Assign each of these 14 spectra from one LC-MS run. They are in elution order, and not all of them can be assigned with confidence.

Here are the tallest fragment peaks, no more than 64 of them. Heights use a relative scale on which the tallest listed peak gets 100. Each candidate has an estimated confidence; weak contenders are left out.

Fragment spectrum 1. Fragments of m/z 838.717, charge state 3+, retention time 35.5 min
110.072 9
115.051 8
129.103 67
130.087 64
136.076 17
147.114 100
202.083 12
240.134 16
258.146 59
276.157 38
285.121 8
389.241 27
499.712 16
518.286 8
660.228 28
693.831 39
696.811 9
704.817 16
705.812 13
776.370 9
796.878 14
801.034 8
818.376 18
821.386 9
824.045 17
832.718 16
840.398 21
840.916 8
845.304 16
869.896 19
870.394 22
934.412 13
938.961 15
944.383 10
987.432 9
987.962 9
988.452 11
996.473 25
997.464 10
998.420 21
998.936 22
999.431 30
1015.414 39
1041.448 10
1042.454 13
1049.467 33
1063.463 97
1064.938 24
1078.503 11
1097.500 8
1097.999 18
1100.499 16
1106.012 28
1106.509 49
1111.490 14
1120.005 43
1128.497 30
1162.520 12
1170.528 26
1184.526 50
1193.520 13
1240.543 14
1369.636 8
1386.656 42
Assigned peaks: 147.114: y1+; 1063.463: b22++; 129.103: y1-H2O+; 130.087: y1-NH3+; 258.146: y2-H2O+; 1184.526: b24++; 1106.509: y21++; 1120.005: b23++; 1386.656: y13+; 693.831: y13++; 1015.414: b11+; 276.157: y2+; 999.431: b21++ iso1; 1128.497: b12+; 660.228: b7+; 389.241: y3+; 996.473: y19++; 870.394: b19++ iso1; 998.936: b21++; 869.896: b19++; 1097.999: y21-NH3++; 136.076: imm Y; 1100.499: a12+; 832.718: prec-H2O+++; 845.304: b9+; 1111.490: b23-NH3++; 934.412: b20++; 202.083: b3+; 944.383: b10+; 776.370: y6+; 987.962: y19-NH3++; 115.051: b2+; 1097.500: y21-H2O++; 1369.636: y13-NH3+; 518.286: y4+; 285.121: b4-H2O+
Candidate: GGSTGYDNAVALPAGGRGDEEELEK and a sodium ion in place of a proton (+21.982 Da), position not fixed by the fragments
Estimated confidence: 0.90
Next best: none

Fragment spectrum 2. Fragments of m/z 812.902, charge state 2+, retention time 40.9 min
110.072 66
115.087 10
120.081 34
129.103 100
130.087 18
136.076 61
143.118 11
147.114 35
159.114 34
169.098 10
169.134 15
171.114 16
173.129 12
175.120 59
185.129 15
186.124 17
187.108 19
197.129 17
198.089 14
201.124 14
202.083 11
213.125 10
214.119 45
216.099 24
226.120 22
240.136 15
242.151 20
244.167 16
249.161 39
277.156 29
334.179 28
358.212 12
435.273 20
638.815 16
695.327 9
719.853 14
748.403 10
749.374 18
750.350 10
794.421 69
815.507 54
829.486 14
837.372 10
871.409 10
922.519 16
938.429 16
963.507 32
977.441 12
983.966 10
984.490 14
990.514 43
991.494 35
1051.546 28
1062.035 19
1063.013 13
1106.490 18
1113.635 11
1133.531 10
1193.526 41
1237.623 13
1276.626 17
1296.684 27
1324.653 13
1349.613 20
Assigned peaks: 794.421: y6+; 175.120: y1+; 120.081: imm F; 159.114: a2+; 435.273: y3+; 187.108: b2+; 922.519: y7+; 719.853: y12++; 1237.623: y10+; 1324.653: y11+; 169.098: b2-H2O+
Candidate: SVNSGEEKPFDFLR
Estimated confidence: 0.99
Next best: none

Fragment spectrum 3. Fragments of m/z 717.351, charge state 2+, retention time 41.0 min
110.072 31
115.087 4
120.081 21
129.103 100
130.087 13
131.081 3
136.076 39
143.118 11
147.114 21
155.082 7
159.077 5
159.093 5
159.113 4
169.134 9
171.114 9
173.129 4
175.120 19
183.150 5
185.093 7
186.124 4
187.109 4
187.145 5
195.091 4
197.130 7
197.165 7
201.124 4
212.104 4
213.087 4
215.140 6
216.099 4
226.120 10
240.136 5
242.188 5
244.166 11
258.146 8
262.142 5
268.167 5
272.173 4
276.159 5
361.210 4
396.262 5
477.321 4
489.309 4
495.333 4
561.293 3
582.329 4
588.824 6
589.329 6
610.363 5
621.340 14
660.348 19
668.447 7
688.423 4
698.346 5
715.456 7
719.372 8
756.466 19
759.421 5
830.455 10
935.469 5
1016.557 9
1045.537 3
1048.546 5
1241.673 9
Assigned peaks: 129.103: y1-H2O+; 110.072: imm H; 120.081: imm F; 147.114: y1+; 130.087: y1-NH3+; 258.146: y2-H2O+; 276.159: y2+; 698.346: y6+; 159.077: b2+; 561.293: y5+; 131.081: a2+; 1045.537: y9+
Candidate: SATESFIHGLDEK
Estimated confidence: 0.70
Next best: none

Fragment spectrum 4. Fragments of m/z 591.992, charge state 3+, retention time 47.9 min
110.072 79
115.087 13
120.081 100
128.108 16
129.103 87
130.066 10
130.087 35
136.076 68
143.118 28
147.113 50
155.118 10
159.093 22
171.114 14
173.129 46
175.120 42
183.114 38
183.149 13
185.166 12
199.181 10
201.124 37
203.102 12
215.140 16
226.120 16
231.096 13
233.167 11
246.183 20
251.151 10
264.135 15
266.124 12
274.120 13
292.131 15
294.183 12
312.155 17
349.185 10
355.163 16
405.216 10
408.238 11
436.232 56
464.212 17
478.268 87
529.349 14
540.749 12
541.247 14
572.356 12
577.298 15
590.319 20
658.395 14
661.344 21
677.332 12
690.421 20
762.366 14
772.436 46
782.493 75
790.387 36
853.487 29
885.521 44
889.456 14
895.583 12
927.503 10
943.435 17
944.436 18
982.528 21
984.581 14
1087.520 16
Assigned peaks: 110.072: imm H; 436.232: b4+; 772.436: y6+; 885.521: y7+; 175.120: y1+; 790.387: b7+; 661.344: b6+; 355.163: PQE internal; 889.456: b8+; 658.395: y5+; 984.581: y8+; 266.124: b2+; 408.238: a4+
Candidate: HQGLPQEVLNE(me)NLLR
Estimated confidence: 0.30
Next best: none

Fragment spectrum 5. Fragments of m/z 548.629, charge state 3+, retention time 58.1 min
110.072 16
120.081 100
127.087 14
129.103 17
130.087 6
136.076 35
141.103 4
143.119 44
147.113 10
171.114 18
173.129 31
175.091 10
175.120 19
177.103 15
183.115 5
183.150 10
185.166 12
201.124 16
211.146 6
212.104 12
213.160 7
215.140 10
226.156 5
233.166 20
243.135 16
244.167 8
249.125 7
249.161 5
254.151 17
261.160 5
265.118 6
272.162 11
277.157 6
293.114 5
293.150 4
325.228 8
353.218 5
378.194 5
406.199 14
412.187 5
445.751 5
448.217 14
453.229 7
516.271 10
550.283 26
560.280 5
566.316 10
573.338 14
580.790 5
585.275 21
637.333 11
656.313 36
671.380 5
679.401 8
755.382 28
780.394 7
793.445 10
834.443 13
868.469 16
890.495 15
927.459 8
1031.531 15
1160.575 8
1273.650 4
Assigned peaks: 656.313: y6+; 136.076: imm Y; 173.129: a2+; 755.382: y7+; 585.275: y5+; 175.120: y1+; 254.151: b3-H2O+; 110.072: imm H; 868.469: y8+; 201.124: b2+; 1031.531: y9+; 448.217: y4+; 406.199: IEY internal; 272.162: b3+; 637.333: y11++; 516.271: y9++; 1160.575: y10+; 244.167: a3+; 353.218: b4-H2O+; 580.790: y10++; 378.194: y7++; 183.115: b2-H2O+; 1273.650: y11+
Candidate: SLAVIEYLVAHGSER
Estimated confidence: 0.80
Next best: GLTVLEYLVAHGSER (confidence 0.10)

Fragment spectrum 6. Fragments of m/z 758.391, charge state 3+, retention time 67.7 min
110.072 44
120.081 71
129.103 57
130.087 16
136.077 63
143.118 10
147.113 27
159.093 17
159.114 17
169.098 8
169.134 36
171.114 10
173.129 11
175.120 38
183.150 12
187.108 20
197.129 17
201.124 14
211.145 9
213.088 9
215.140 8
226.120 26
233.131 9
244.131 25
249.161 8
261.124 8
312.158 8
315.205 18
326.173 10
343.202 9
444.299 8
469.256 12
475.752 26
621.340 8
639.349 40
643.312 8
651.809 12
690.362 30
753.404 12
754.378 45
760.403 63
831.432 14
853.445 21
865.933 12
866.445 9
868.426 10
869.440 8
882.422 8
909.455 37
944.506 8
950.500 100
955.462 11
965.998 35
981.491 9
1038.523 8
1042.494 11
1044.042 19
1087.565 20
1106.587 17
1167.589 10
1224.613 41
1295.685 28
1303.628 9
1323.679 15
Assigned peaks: 950.500: y8+; 136.077: imm Y; 754.378: y6+; 1224.613: b13+; 639.349: y5+; 175.120: y1+; 909.455: y17++; 169.134: VP-CO internal; 965.998: y18++; 1295.685: a14+; 475.752: y8++; 226.120: b3-H2O+; 244.131: b3+; 853.445: y7+; 187.108: b2+; 1087.565: y21++; 1044.042: y20++; 315.205: a4+; 197.129: VP internal; 159.114: a2+; 1106.587: y10+; 1323.679: b14+; 201.124: LS internal; 865.933: y16++; 173.129: LS-CO internal; 1167.589: b12+; 343.202: b4+; 621.340: y5-H2O+; 215.140: LT internal; 169.098: b2-H2O+; 312.158: PVD internal
Candidate: VSGVLSSSLTVDGVPVDSYLTR with a sodium ion in place of a proton (+21.982 Da) (unlocalised)
Estimated confidence: 0.90
Next best: none

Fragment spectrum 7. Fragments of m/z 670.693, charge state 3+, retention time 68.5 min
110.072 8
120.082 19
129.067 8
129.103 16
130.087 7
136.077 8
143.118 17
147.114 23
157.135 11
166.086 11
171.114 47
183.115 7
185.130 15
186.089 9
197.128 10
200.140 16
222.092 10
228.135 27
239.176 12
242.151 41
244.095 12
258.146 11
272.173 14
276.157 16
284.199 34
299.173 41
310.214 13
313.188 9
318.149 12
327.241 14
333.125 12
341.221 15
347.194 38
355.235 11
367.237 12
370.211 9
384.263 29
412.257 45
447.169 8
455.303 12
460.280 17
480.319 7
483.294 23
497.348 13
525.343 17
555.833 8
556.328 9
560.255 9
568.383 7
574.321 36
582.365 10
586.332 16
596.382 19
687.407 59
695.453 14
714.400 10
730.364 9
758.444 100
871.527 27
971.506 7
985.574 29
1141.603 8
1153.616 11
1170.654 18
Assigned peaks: 299.173: b3+; 483.294: b5+; 147.114: y1+; 129.103: y1-H2O+; 455.303: a5+; 186.089: b2+; 370.211: b4+; 136.077: imm Y; 130.087: y1-NH3+
Candidate: QGLALQTSN(deam)SIASSYGKRK
Estimated confidence: 0.30
Next best: LQLGLGNVAEASGTGNPAVNK (confidence 0.25); QGLALQ(deam)TSNSIASSYGKRK (confidence 0.10)

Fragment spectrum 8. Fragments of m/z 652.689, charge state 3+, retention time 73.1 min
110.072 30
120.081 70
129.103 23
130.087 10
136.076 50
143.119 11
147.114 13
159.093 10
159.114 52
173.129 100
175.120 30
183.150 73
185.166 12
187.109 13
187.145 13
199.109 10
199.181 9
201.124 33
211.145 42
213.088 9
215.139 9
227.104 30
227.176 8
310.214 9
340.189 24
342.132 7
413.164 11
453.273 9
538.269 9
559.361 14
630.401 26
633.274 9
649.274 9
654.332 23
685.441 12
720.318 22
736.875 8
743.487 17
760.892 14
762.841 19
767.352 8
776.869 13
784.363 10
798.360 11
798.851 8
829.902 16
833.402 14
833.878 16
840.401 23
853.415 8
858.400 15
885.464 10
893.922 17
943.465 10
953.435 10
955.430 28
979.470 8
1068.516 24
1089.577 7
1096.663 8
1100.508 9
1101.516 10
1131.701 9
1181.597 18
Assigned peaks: 120.081: imm F; 159.114: a2+; 175.120: y1+; 110.072: imm H; 630.401: y6+; 743.487: y7+; 559.361: y5+; 187.109: b2+; 1101.516: b10+ iso1; 953.435: b9+; 1100.508: b10+; 1131.701: y10+
Candidate: SVDDASHLQFLLAASILR
Estimated confidence: 0.90
Next best: none

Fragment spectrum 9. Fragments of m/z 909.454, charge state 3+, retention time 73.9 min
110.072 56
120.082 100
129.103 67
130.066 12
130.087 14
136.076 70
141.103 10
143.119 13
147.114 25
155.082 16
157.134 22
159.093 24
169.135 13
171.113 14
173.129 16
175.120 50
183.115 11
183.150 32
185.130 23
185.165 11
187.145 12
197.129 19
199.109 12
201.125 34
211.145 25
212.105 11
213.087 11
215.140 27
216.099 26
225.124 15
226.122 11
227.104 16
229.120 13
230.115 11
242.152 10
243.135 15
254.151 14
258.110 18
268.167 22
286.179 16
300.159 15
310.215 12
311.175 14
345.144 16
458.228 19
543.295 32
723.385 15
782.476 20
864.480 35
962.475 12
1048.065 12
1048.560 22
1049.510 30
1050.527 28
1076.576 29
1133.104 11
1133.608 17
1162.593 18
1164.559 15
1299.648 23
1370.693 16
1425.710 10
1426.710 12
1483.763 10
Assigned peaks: 110.072: imm H; 175.120: y1+; 864.480: y8+; 185.130: b2+; 157.134: a2+; 268.167: b3-H2O+; 286.179: b3+; 962.475: y9-NH3+
Candidate: AITLPGVGEIMDM(ox)MTVADPDAVHAVR picked at isotope +1
Estimated confidence: 0.15
Next best: AITLPGVGEIMDMM(ox)TVADPDAVHAVR picked at isotope +1 (confidence 0.15); AITLPGVGEIM(ox)DMMTVADPDAVHAVR picked at isotope +1 (confidence 0.15); AITLP(ox)GVGEIMDMMTVADPDAVHAVR picked at isotope +1 (confidence 0.10)

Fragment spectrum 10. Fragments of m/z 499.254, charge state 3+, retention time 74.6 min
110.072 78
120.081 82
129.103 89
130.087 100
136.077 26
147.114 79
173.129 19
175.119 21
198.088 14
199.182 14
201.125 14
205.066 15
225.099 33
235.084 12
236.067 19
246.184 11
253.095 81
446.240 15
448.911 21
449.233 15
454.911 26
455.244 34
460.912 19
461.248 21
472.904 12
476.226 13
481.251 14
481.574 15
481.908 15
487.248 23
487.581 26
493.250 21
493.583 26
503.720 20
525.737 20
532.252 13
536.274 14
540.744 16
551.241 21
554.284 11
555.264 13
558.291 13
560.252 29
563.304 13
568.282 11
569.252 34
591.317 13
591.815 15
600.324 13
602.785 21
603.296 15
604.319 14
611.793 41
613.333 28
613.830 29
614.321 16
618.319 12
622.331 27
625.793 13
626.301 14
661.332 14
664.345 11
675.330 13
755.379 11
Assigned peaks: none
Candidate: not identified

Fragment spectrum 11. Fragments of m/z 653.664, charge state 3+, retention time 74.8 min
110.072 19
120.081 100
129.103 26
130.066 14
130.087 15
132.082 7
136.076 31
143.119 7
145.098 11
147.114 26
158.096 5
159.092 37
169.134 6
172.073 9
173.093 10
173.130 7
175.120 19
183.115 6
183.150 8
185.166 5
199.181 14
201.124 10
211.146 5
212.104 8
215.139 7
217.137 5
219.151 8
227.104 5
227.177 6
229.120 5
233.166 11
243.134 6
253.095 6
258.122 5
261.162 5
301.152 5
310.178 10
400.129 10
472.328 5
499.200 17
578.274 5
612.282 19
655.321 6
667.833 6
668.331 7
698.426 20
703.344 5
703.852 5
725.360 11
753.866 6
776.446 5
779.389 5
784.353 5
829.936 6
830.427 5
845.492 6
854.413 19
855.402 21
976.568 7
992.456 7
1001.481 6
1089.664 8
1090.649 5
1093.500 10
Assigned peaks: none
Candidate: unknown

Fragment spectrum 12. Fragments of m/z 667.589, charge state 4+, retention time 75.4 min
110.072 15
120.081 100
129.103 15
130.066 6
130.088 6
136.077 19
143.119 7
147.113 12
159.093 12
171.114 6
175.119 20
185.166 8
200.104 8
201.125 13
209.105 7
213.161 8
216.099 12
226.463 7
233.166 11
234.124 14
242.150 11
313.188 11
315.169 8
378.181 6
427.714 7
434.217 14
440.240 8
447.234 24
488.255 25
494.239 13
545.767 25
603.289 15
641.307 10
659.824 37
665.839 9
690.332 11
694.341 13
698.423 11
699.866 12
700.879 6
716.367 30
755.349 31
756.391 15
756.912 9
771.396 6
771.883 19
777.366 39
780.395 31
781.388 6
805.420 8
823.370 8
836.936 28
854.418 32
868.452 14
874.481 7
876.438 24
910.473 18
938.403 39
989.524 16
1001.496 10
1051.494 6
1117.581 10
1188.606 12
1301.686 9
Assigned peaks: 938.403: b7+; 777.366: y7+; 876.438: y8+; 175.119: y1+; 136.077: imm Y; 989.524: y9+; 110.072: imm H; 603.289: y5+; 756.391: y14-NH3++; 434.217: b3+; 694.341: b5+; 1188.606: y11+; 690.332: y6+; 313.188: LAQ internal; 1117.581: y10+; 1301.686: y12+; 440.240: y4+; 823.370: b6+; 315.169: SQV internal; 700.879: y13++; 1051.494: b8+
Candidate: NRYPYEDLSQVLAQLVSSYGAHR picked at isotope +1
Estimated confidence: 0.99
Next best: none

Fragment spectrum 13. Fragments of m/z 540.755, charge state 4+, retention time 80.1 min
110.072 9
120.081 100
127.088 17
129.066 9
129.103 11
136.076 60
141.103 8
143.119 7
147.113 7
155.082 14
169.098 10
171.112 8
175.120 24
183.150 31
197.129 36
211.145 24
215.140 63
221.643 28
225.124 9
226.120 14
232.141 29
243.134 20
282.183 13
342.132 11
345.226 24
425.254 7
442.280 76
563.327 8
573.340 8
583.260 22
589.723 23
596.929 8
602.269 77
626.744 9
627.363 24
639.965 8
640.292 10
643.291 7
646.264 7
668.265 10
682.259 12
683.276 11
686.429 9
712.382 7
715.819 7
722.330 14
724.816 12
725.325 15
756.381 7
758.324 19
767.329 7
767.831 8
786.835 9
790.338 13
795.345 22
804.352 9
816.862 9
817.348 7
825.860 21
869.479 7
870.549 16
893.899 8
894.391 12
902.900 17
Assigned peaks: 120.081: imm F; 442.280: y4+; 215.140: a2+; 136.076: imm Y; 183.150: PI-CO internal; 232.141: y2+; 221.643: y4++; 175.120: y1+; 211.145: PI internal; 627.363: y6+; 345.226: y3+; 825.860: y15++; 243.134: b2+; 127.088: GP-CO internal; 902.900: y17++; 155.082: GP internal; 226.120: QP internal; 790.338: y14++; 724.816: y13++; 894.391: y17-NH3++; 169.098: PA internal; 816.862: y15-H2O++; 225.124: b2-H2O+; 171.112: IG internal; 563.327: b6-H2O+; 893.899: y17-H2O++; 141.103: PA-CO internal; 817.348: y15-NH3++; 712.382: b7+; 643.291: y12++; 425.254: y4-NH3+; 715.819: y13-H2O++; 143.119: IG-CO internal
Candidate: ELIGPAMYFGLMGDGQPIGR + a potassium ion in place of a proton (+37.956 Da) (site open)
Estimated confidence: 0.90
Next best: none

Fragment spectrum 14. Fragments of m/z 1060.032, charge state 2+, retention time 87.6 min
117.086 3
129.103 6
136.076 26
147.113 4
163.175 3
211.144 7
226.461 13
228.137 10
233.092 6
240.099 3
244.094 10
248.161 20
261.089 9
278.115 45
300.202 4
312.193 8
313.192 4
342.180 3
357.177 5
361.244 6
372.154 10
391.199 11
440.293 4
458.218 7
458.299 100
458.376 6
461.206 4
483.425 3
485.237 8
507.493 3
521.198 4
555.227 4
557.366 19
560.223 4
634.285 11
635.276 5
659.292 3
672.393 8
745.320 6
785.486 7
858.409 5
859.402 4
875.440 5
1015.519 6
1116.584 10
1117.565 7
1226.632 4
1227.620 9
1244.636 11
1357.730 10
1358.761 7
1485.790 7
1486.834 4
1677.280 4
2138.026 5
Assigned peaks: 458.299: y4+; 278.115: b2+; 136.076: imm Y; 248.161: y2+; 557.366: y5+; 634.285: b5+; 391.199: b3+; 1244.636: y11+; 244.094: NE internal; 1357.730: y12+; 1116.584: y10+; 228.137: NI internal; 372.154: NEQ internal; 1227.620: y11-NH3+; 261.089: b2-NH3+; 312.193: PLT internal; 485.237: INEQ internal; 672.393: y6+; 211.144: PL internal; 1485.790: y13+; 785.486: y7+; 129.103: y1-H2O+; 1015.519: y9+; 745.320: b6-NH3+; 361.244: y3+; 357.177: INE internal; 875.440: b7+; 858.409: b7-NH3+; 147.113: y1+; 1226.632: y11-H2O+; 440.293: y4-H2O+; 342.180: NIN internal
Candidate: YNINEQLQTDDIDVPLTK
Estimated confidence: 0.99
Next best: none

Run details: The digest was prepared with trypsin. MS2 fragmentation method: HCD.